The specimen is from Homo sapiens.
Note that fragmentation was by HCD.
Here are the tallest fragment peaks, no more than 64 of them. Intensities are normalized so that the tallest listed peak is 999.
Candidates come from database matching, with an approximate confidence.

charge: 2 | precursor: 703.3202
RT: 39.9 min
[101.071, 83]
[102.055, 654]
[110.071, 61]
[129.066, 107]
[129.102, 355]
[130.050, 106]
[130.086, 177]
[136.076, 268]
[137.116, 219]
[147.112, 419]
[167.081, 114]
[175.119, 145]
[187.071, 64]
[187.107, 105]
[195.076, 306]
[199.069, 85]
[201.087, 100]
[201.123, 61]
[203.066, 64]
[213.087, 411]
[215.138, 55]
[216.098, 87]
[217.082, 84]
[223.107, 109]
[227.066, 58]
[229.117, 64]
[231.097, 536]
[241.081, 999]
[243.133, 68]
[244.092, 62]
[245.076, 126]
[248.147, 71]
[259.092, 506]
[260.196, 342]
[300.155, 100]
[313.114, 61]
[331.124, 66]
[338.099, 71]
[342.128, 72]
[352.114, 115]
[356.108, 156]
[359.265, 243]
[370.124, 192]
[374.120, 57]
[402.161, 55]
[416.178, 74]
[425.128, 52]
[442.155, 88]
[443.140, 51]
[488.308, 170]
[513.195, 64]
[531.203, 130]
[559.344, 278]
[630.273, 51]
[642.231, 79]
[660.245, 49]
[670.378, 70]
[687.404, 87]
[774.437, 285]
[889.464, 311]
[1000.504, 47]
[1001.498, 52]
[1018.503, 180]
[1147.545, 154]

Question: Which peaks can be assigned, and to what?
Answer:
m/z 147.112: y_1 +K
m/z 260.196: y_2 +L
m/z 359.265: y_3 +V
m/z 488.308: y_4 +E
m/z 559.344: y_5 +A
m/z 687.404: y_6 +Q
m/z 774.437: y_7 +S
m/z 889.464: y_8 +D
m/z 1018.503: y_9 +E
m/z 1147.545: y_10 +E
m/z 259.092: b_2 +EE
m/z 129.102: y_1-H2O
m/z 130.086: y_1-NH3
m/z 670.378: y_6-NH3
m/z 241.081: b_2-H2O
m/z 370.124: b_3-H2O
m/z 102.055: a_1
m/z 231.097: a_2
m/z 201.087: int(AE)
m/z 201.123: int(EV-CO)
m/z 203.066: int(DS)
m/z 216.098: int(SQ)
m/z 217.082: int(ED-CO)
m/z 227.066: int(ED-H2O)
m/z 229.117: int(EV)
m/z 245.076: int(ED)
m/z 300.155: int(AEV)
m/z 313.114: int(DSQ-H2O)
m/z 331.124: int(DSQ)
m/z 356.108: int(EED-H2O)
m/z 374.120: int(EED)
m/z 402.161: int(DSQA)
m/z 416.178: int(SQAE)
m/z 101.071: imm. Q

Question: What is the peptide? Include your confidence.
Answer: EEEEDSQAEVLK
Posterior probability: 0.99

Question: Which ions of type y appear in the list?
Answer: y1, y2, y3, y4, y5, y6, y7, y8, y9 and y10.

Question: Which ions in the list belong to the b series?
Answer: b2.

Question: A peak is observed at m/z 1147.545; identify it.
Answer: Peak at m/z 1147.545, assigned y_10: the last 10 residues (EEDSQAEVLK), charge 1+.